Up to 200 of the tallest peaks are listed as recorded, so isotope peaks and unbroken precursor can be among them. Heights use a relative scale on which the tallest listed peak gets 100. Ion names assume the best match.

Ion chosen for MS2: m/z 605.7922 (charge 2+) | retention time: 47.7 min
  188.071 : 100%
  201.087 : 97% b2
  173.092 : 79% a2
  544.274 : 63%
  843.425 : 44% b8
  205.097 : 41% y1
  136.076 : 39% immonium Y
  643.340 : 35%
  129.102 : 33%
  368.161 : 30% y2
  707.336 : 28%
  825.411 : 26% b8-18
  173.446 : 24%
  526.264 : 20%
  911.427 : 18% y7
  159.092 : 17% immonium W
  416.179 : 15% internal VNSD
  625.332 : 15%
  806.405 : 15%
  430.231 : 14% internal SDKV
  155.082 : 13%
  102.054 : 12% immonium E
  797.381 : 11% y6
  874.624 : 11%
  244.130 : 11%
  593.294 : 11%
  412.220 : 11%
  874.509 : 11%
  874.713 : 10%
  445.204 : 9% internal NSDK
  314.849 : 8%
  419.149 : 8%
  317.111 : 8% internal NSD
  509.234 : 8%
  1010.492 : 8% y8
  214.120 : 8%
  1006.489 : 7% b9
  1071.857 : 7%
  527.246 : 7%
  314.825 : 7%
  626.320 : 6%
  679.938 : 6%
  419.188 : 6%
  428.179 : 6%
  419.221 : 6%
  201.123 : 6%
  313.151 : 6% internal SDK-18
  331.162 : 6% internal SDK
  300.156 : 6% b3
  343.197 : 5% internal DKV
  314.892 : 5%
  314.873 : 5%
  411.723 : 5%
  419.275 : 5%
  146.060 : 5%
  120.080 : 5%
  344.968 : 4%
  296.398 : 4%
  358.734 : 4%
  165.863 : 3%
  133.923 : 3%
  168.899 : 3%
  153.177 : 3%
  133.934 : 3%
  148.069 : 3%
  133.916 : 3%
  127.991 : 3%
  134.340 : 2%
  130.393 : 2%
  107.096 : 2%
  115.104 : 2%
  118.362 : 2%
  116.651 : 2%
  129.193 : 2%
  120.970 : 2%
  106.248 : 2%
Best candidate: AEVNSDKVYW (0.99)
Modifications: none; Theoretical neutral mass: 1209.5666 Da; Mass error: +2.7 ppm; Bonds covered: 5 of 9; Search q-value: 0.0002; Protein: Protein-glutamine gamma-glutamyltransferase K (TGM1, P22735); Protein positions: 496-505

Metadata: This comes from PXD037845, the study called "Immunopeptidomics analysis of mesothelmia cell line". The sample was prepared from Homo sapiens. Take into account that no protease digestion was applied to these peptides. Tandem mass spectra were obtained on Orbitrap Fusion.